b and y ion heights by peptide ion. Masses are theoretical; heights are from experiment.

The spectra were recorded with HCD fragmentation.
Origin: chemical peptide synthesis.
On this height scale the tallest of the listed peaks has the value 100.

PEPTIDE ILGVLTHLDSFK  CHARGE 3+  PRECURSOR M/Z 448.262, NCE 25
"147.1128","3" y1+
"227.1754","13" b2+
"284.1969","1" b3+
"373.6952","3" y6++
"381.2133","5" y3+
"424.2191","7" y7++
"480.7611","19" y8++
"496.2402","3" y4+
"530.2953","4" y9++
"558.8060","100" y10++
"609.3243","5" y5+
"615.3481","46" y11++
"746.3832","10" y6+
"847.4308","16" y7+
"960.5149","9" y8+

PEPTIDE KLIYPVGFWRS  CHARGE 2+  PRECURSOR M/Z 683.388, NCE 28
"242.1863","15" b2+
"355.2704","29" b3+
"424.7243","10" y7++
"448.2303","2" y3+
"506.2560","6" y8++
"518.3337","33" b4+
"595.2987","1" y4+
"630.8662","2" b10++
"652.3202","9" y5+
"714.4549","2" b6+
"751.3886","6" y6+
"848.4413","100" y7+
"918.5447","1" b8+
"1011.5047","48" y8+
"1124.5887","36" y9+
"1237.6729","12" y10+

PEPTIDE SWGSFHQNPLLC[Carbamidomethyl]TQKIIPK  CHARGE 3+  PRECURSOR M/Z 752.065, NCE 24
"147.1128","6" y1+
"244.1656","100" y2+
"274.1186","21" b2+
"357.2496","8" y3+
"472.7041","8" b8++
"494.2864","5" y8++
"521.2305","14" b9++
"550.8284","3" y9++
"577.7725","13" b10++
"634.3146","14" b11++
"655.8969","5" y11++
"776.9476","8" y13++
"845.4771","21" y14++
"892.9305","6" b15++
"919.0113","6" y15++
"944.4009","14" b8+
"949.4725","33" b16++
"987.5656","30" y8+
"991.0380","59" y17++
"1006.0145","90" b17++
"1100.6497","16" y9+
"1154.5377","8" b10+

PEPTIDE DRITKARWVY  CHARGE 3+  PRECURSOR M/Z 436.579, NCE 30
"182.0812","98" y1+
"243.6372","3" b4++
"272.1353","20" b2+
"281.1496","6" y2+
"343.2032","15" b6++
"385.2194","17" b3+
"411.7347","3" y6++
"421.2538","63" b7++
"462.2585","2" y7++
"486.2671","23" b4+
"514.2934","57" b8++
"518.8005","2" y8++
"563.8276","100" b9++
"614.3621","7" b5+
"623.3300","10" y4+
"694.3671","44" y5+
"822.4621","7" y6+